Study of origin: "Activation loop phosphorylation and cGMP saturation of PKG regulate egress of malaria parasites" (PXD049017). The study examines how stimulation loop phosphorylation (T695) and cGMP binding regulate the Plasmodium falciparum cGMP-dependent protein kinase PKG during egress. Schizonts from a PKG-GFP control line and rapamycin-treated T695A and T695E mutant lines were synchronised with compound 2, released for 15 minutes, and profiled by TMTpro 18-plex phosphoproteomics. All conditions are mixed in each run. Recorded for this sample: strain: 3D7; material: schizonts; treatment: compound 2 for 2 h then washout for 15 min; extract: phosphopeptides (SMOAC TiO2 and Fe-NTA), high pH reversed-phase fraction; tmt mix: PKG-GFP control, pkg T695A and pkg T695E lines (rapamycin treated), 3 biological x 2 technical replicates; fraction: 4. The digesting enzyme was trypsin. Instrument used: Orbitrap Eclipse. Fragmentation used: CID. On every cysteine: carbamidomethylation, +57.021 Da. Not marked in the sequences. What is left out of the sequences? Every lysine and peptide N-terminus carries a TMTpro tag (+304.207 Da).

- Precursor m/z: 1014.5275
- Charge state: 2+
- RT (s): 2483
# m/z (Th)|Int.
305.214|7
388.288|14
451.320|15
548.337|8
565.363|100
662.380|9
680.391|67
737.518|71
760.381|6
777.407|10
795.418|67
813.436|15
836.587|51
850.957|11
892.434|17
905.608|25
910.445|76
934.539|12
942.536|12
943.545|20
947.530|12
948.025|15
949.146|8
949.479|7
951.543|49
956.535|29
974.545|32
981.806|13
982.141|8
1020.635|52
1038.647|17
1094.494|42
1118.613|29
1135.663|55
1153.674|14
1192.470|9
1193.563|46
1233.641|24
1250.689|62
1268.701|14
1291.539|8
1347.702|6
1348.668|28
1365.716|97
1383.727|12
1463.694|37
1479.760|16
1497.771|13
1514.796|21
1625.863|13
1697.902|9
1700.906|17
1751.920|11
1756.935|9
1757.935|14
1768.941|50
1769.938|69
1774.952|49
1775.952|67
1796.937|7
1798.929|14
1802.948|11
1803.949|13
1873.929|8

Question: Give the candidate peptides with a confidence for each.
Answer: KVS[Phospho]DDDDNK
ID confidence: very high, 99%

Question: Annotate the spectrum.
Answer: intact tag at 305.214, y(1) at 451.320, y(2)-NH3 at 548.337, y(2) at 565.363, y(3)-H2O at 662.380, y(3) at 680.391, b(1) at 737.518, y(4)-H2O at 777.407, y(4) at 795.418, b(2) at 836.587, y(5)-H2O at 892.434, b(3)-H3PO4 at 905.608, y(5) at 910.445, b(4)-H3PO4 at 1020.635, y(7)-H3PO4 at 1094.494, b(4) at 1118.613, b(5)-H3PO4 at 1135.663, y(7) at 1192.470, y(8)-H3PO4 at 1193.563, b(5) at 1233.641, b(6)-H3PO4 at 1250.689, y(8) at 1291.539, b(6) at 1348.668, b(7)-H3PO4 at 1365.716, b(7) at 1463.694, b(8)-H3PO4 at 1479.760

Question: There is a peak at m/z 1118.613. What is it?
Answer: Identity of m/z 1118.613: b(4) - the first 4 residues (KVSD), charge 1+.

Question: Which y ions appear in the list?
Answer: y1, y2, y3, y4, y5, y7 and y8.

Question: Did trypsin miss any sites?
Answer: 1, namely after K1.

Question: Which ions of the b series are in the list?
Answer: b1, b2, b4, b5, b6 and b7.